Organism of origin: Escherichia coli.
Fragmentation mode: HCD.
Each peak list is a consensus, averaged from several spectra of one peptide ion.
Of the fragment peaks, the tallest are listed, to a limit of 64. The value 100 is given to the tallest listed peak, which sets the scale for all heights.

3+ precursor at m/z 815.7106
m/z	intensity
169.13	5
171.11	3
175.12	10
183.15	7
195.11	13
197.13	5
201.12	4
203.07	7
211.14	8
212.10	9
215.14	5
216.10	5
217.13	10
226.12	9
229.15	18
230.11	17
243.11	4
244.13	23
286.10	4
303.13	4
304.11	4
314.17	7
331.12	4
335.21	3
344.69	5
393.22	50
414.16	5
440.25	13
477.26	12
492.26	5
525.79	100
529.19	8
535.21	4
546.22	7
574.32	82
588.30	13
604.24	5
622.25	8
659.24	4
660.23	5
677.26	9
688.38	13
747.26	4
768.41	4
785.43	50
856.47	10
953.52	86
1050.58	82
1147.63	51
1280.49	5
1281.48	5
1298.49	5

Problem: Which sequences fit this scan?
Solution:
1. SDTQNMSGFDNTPPPAPPVVMSR [99%]

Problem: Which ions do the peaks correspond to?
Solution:
| m/z | ion |
|---|---|
| 525.79 | y10++ |
| 953.52 | y9 |
| 1050.58 | y10 |
| 574.32 | y11++ |
| 1147.63 | y11 |
| 785.43 | y7 |
| 393.22 | y7++ |
| 230.11 | int. TQ |
| 688.38 | y6 |
| 195.11 | int. PP |
| 477.26 | y9++ |
| 856.47 | y8 |
| 175.12 | y1 |
| 677.26 | b6 |
| 212.10 | int. TQ-H2O |
| 529.19 | b5-NH3 |
| 546.22 | b5 |
| 203.07 | b2 |
| 216.10 | int. NT |
| 169.13 | int. PV-CO |
| 1298.49 | b12 |
| 660.23 | b6-NH3 |
| 492.26 | y4 |
| 1281.48 | b12-NH3 |
| 344.69 | y6++ |
| 414.16 | b4-H2O |
| 197.13 | int. PV |
| 1280.49 | b12-H2O |
| 331.12 | int. DNT |
| 286.10 | b3-H2O |
| 304.11 | b3 |
| 243.11 | int. QN |
| 768.41 | y7-NH3 |
| 659.24 | b6-H2O |
| 747.26 | b7-NH3 |

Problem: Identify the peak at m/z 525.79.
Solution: mz=525.79; ion=y10++; description=the last 10 residues (PPAPPVVMSR), charge 2+